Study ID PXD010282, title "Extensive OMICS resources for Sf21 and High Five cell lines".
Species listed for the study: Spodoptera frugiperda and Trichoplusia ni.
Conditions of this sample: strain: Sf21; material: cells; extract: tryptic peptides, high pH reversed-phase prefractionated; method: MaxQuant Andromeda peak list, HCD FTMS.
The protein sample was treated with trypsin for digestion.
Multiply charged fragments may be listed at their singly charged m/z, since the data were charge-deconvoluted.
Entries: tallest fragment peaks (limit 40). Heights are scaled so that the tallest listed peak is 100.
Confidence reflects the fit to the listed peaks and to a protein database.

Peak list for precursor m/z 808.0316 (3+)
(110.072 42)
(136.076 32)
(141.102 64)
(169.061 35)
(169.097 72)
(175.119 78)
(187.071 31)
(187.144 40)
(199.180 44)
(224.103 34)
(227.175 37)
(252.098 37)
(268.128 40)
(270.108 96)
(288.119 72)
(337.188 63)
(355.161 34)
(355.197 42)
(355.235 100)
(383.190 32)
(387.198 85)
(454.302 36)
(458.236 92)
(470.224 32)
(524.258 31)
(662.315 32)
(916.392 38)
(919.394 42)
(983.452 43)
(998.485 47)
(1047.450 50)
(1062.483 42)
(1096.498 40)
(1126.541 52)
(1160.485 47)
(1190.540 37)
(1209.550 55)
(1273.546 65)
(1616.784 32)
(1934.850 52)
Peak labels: imm. H 110.072, imm. Y 136.076, b2-H2O 169.061, y1 175.119, b2 187.071, b3-H2O 270.108, b3 288.119, b4-H2O 383.190, y3 387.198, b5-H2O 470.224, y4 524.258, internal-PTSYNV 662.315, y8 916.392, y11-CH4SO 1209.550, y11 1273.546, y17 1934.850
Likeliest peptide: EGTISPTSYNVIEDSTGM[+15.9949]HPDR (highly likely, 90%)
Calculated mass: 2421.0754 Da | Mass error: -1.0 ppm | Explained intensity: 41% | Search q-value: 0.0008 | Organism: Spodoptera frugiperda | Neutral mass: 2421.073 Da